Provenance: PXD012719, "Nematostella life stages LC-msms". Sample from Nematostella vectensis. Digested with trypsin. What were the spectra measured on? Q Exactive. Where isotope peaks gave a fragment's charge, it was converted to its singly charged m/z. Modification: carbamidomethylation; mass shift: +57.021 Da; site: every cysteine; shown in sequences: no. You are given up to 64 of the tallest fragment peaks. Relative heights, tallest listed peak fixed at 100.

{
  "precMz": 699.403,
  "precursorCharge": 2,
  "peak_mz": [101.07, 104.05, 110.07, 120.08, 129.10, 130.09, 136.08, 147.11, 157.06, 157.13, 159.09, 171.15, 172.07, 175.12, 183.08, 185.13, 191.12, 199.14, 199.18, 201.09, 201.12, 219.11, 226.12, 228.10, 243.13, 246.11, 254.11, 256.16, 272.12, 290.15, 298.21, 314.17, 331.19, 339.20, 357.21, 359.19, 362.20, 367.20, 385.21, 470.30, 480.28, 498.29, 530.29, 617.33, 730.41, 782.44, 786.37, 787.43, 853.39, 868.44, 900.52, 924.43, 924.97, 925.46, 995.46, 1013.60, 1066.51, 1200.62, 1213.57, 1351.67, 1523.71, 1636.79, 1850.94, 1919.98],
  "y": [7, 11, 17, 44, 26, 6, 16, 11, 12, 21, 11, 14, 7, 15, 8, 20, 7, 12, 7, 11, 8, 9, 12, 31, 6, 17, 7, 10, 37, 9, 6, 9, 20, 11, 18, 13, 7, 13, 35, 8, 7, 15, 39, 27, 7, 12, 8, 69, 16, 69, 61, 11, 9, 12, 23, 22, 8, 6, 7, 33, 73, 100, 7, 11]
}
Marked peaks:
* 147.11 = y1 +K
* 362.20 = y3 +SQ
* 530.29 = y5 +PA
* 617.33 = y6 +S
* 730.41 = y7 +I
* 787.43 = y8 +G
* 900.52 = y9 +L
* 1013.60 = y10 +I
* 201.09 = b2 +EA
* 272.12 = b3 +A
* 385.21 = b4 +L
* 498.29 = b5 +I
* 129.10 = y1-18
* 130.09 = y1-17
* 183.08 = b2-18
* 254.11 = b3-18
* 367.20 = b4-18
* 480.28 = b5-18
* 357.21 = a4
* 470.30 = a5
* 256.16 = internal AAL
* 298.21 = internal ALI
* 101.07 = immonium Q
Proposed sequence: EAALILGISPASQK (confidence 99%)
Theoretical neutral mass: 1396.7926 Da
Species: Nematostella vectensis
Precursor neutral mass: 1396.791 Da
Stretches of unproven order: E1-A2, P10-A11, S12-Q13